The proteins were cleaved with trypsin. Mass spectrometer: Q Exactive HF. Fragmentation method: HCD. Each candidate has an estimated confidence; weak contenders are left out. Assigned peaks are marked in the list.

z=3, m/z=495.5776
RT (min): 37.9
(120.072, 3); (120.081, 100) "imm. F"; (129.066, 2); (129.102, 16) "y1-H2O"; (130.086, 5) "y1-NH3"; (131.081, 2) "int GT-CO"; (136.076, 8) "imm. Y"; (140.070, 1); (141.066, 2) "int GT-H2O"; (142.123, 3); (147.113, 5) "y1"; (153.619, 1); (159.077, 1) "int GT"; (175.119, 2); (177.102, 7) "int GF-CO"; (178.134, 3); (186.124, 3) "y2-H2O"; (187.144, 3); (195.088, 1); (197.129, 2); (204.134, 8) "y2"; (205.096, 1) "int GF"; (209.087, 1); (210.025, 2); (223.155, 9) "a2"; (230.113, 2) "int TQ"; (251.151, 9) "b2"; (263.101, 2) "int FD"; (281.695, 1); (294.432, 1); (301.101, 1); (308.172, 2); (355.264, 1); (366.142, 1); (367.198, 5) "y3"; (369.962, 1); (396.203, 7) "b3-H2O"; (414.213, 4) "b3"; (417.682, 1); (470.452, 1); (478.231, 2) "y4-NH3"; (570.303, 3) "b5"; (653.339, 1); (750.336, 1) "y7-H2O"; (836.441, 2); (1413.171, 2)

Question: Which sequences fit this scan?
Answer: HIYVGFDGTQYGK
Match confidence: 99%
Close rivals: none

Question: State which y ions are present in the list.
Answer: y1, y2 and y3.